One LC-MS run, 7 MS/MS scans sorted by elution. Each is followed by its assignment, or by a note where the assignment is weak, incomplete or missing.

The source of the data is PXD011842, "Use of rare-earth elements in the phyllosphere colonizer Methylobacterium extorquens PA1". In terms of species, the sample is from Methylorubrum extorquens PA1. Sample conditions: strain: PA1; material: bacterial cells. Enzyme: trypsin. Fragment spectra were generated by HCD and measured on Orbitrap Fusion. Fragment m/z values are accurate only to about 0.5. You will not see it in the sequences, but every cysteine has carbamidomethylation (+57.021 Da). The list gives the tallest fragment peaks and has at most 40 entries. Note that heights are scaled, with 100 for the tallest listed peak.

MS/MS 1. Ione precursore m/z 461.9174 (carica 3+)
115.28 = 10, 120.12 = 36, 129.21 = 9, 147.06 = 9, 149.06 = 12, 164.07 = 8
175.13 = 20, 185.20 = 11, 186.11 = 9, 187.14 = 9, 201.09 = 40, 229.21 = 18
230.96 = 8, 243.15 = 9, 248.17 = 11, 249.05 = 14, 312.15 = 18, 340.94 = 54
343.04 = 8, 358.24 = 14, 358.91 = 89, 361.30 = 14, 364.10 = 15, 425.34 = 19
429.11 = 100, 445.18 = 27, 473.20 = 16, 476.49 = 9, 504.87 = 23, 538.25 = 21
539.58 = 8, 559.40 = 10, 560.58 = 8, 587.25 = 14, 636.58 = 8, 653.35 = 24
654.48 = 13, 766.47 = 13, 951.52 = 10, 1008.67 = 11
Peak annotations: none
Proposed peptide: unknown

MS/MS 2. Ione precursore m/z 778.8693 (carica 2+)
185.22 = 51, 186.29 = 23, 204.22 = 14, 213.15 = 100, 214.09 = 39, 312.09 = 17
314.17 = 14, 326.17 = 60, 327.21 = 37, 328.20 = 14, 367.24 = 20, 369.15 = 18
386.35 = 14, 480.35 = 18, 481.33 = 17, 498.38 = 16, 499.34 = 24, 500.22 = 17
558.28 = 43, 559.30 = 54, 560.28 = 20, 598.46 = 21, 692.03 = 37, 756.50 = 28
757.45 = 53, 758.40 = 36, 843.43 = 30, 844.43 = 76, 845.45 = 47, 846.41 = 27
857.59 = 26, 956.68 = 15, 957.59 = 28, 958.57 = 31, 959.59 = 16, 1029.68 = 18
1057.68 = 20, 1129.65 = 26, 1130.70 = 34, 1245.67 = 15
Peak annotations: none
Proposed peptide: unknown

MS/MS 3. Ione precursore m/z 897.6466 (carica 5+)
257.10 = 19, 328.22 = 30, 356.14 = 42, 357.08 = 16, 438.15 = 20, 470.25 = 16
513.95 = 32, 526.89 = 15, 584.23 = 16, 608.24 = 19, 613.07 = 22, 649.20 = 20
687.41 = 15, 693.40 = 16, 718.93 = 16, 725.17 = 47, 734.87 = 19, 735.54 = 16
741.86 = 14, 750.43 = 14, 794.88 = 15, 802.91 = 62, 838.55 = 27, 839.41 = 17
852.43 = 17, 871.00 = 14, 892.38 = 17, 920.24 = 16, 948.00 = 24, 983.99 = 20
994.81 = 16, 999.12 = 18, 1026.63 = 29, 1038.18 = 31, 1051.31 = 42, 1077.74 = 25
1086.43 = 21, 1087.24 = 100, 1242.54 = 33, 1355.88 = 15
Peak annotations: none
Proposed peptide: no confident match

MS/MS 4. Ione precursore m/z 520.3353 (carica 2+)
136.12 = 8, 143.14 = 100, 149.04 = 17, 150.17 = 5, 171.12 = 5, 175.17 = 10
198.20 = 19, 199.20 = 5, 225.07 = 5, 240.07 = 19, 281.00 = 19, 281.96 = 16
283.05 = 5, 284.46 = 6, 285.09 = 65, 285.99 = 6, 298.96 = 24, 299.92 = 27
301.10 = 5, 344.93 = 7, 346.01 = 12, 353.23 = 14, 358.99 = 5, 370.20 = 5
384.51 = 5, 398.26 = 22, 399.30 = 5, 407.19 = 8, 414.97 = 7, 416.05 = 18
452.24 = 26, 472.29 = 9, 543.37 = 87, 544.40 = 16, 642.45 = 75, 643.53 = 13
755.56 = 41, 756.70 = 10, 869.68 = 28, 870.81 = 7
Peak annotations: none
Proposed peptide: none found

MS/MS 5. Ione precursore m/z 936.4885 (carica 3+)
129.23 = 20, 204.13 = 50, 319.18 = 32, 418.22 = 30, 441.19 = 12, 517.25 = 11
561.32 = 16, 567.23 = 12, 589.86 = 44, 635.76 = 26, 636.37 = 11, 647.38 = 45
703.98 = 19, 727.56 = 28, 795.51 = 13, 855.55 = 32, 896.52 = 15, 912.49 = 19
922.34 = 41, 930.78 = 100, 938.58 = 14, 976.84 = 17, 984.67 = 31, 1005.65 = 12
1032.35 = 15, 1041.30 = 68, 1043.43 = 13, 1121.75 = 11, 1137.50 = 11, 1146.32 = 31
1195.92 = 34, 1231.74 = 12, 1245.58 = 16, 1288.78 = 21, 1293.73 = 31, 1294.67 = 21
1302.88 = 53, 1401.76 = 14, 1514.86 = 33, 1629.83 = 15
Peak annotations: none
Proposed peptide: no peptide assigned

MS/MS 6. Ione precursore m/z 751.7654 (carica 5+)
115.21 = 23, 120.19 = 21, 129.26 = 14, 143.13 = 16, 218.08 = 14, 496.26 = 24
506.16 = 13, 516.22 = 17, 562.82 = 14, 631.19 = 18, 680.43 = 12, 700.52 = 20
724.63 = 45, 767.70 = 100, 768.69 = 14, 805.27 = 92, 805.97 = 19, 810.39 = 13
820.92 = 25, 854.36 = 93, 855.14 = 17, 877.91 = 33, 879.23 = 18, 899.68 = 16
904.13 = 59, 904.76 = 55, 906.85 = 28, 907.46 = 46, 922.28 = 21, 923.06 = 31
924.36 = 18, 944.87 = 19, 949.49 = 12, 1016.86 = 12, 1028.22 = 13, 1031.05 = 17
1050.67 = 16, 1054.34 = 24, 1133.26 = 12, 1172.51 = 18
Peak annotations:
767.70	y20(3+)
854.36	y22(3+)
805.27	y21(3+)
724.63	y19(3+)
877.91	y23(3+)
923.06	b25(3+) or y16(2+)
906.85	y24(3+)
1054.34	y28(3+)
115.21	a2
120.19	imm. F
944.87	y25(3+)
924.36	b9
516.22	y5-17
143.13	b2
899.68	b17(2+)
562.82	b11(2+)
218.08	y2
680.43	y6
Proposed peptide: AADAEHAEELSAFLEGRLPEGWDRDIPVFEADAK
Posterior probability: 90%
Precursor error: -0.1 ppm; Protein: Transketolase (Mchl_4964, B7KTA9); Location: 340-373; Species: Methylorubrum extorquens

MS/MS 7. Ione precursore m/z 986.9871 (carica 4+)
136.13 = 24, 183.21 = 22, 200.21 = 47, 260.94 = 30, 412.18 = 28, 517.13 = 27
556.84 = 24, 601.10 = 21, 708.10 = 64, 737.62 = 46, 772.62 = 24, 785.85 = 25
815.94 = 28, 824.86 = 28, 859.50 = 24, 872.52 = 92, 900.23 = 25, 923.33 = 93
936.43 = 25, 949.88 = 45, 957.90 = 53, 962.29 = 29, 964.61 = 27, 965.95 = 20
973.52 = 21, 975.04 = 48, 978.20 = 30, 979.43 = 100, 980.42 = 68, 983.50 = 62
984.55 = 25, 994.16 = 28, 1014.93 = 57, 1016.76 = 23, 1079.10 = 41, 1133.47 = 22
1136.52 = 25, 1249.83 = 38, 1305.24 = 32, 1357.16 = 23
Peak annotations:
979.43	y18(2+)
923.33	y17(2+)
872.52	y16(2+)
708.10	y13(2+)
1014.93	y19(2+)
200.21	b2
1079.10	y20(2+)
412.18	y4-18
815.94	y15(2+)
136.13	imm. Y
859.50	b14(2+)
183.21	b2-17
1133.47	b10
Proposed peptide: AQIESFVRSDEYYEAQALTLTDDLGDRVEAEALAR
Posterior probability: 90%
Precursor error: +3.0 ppm; Protein: Lon protease (lon, A0AAX3WQH4); Location: 105-139; Species: Methylorubrum extorquens